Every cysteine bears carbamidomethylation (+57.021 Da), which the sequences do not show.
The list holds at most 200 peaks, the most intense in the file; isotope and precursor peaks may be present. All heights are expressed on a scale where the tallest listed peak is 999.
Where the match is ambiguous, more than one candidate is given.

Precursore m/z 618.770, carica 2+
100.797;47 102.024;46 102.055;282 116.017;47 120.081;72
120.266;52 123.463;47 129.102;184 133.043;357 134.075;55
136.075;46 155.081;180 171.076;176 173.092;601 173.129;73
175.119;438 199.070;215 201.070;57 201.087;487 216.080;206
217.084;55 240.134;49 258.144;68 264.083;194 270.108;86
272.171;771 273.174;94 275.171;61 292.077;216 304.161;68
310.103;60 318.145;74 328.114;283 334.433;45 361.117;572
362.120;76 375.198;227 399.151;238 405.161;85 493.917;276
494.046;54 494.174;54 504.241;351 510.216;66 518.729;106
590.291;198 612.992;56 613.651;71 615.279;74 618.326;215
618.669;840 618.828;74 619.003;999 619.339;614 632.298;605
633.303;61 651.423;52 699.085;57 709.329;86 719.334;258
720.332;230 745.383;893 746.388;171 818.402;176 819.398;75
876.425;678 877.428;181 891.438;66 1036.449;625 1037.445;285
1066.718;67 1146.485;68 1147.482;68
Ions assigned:
m/z 175.119: y1+ +R
m/z 304.161: y2+ +E
m/z 375.198: y3+ +A
m/z 504.241: y4+ +Q(+0.98)
m/z 632.298: y5+ +Q
m/z 745.383: y6+ +L
m/z 876.425: y7+ +M
m/z 1036.449: y8+ +C
m/z 518.729: y8++
m/z 201.087: b2+ +AE
m/z 361.117: b3+ +C
m/z 615.279: y5-NH3+
m/z 510.216: y8-NH3++
m/z 173.092: a2+
m/z 264.083: int(CM-CO)
m/z 292.077: int(CM)
m/z 405.161: int(CML)
m/z 102.055: E immonium
m/z 133.043: C(cam) immonium
m/z 362.120: b3+ isotope
m/z 633.303: y5+ isotope
m/z 746.388: y6+ isotope
m/z 877.428: y7+ isotope
m/z 1037.445: y8+ isotope
Candidate: AECMLQQ(+0.98)AER - 98%
Modifications: deamidation on Q7; Chemical formula: C48H81N15O19S2; Theoretical neutral mass: 1235.5275 Da; Explained intensity: 49%; Backbone bonds with an ion: 8 of 9; Protein match: Plastin-2 (LCP1, P13796); Location: 334-343; Precursor neutral mass: 1235.525 Da

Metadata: The sample was taken from Homo sapiens. The sample: clinical group: acute myeloid leukemia; method: Q Exactive LC-MS/MS. The protease used was trypsin. Fragment ions were generated by HCD.